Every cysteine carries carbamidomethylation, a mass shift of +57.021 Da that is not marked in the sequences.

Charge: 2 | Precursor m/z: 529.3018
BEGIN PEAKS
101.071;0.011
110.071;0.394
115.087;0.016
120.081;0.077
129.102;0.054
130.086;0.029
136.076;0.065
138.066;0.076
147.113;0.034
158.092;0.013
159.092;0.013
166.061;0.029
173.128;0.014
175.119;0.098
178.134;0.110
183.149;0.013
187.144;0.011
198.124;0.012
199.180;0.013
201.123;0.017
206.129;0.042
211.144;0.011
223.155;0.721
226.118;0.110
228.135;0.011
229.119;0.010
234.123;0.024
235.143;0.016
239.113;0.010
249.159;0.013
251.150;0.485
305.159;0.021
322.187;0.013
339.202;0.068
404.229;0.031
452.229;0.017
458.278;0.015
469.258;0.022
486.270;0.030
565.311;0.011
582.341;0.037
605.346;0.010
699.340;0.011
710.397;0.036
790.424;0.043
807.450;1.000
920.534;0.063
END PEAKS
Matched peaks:
y1 +R	175.119
y2 +F	322.187
y3 +F	469.258
y4 +I	582.341
y5 +Q	710.397
y6 +P	807.450
y6^2	404.229
y7 +L	920.534
b2 +HL	251.150
y1-NH3	158.092
y2-NH3	305.159
y3-NH3	452.229
y4-NH3	565.311
y6-NH3	790.424
a2	223.155
internal LP-CO	183.149
internal PQ-CO	198.124
internal LP	211.144
internal PQ	226.118
internal LPQ	339.202
internal PQIF	486.270
immonium Q	101.071
immonium H	110.071
immonium F	120.081
Candidates: {"HLPQIFFR": "99%"}
PTMs: none; Formula: C52H76N14O10; Intensity explained: 84%; Protein match: Ral GTPase-activating protein subunit beta (RALGAPB, Q86X10); Protein's organism: Homo sapiens; Observed mass: 1056.589 Da; Stretches of unproven order: none

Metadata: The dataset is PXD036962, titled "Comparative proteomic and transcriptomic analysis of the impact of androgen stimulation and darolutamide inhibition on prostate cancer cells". Sample organism: Homo sapiens. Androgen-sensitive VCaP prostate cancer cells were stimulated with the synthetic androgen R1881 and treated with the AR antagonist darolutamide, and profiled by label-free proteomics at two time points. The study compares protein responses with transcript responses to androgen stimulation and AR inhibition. The sample: strain: VCaP; material: prostate cancer cell line. Enzymatic digestion was performed using trypsin. Mass spectrometer: Q Exactive Plus. Fragmentation method: HCD.